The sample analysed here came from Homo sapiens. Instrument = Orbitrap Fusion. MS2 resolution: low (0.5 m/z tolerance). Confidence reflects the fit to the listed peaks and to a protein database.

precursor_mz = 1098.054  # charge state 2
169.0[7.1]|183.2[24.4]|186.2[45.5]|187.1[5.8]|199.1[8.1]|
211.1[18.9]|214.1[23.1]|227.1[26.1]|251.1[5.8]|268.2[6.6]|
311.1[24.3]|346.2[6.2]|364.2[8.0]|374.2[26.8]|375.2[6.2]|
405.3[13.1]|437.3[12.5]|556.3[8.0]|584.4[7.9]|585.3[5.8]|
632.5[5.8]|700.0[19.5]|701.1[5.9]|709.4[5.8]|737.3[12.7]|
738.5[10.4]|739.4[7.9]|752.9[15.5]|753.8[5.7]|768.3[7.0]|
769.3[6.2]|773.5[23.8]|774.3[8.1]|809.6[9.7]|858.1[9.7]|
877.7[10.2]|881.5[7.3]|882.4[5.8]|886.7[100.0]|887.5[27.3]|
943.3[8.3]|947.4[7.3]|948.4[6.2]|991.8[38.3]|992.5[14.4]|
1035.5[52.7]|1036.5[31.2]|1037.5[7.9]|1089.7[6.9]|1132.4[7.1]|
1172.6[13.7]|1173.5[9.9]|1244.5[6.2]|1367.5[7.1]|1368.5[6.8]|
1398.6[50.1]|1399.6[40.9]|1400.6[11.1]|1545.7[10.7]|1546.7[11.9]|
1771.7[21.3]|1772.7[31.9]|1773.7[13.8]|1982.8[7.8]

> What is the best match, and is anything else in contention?
1. NVPLPEFPEHPFQEEHLK[+8.0142]	99%

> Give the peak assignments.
{"186.2": "a2", "214.1": "b2", "251.1": "y2-NH3", "268.2": "y2", "311.1": "b3", "405.3": "y3", "632.5": "b6-H2O", "700.0": "y11++", "773.5": "y12++", "886.7": "y14++", "943.3": "y15++", "991.8": "y16++", "1035.5": "y8", "1036.5": "y8 isotope", "1172.6": "y9", "1173.5": "y9 isotope", "1398.6": "y11", "1399.6": "y11 isotope", "1545.7": "y12", "1546.7": "y12 isotope", "1771.7": "y14", "1772.7": "b15-H2O", "1773.7": "b15-H2O isotope"}

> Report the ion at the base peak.
The peak at m/z 886.7 belongs to y14++, i.e. the last 14 residues (PEFPEHPFQEEHLK), charge 2+.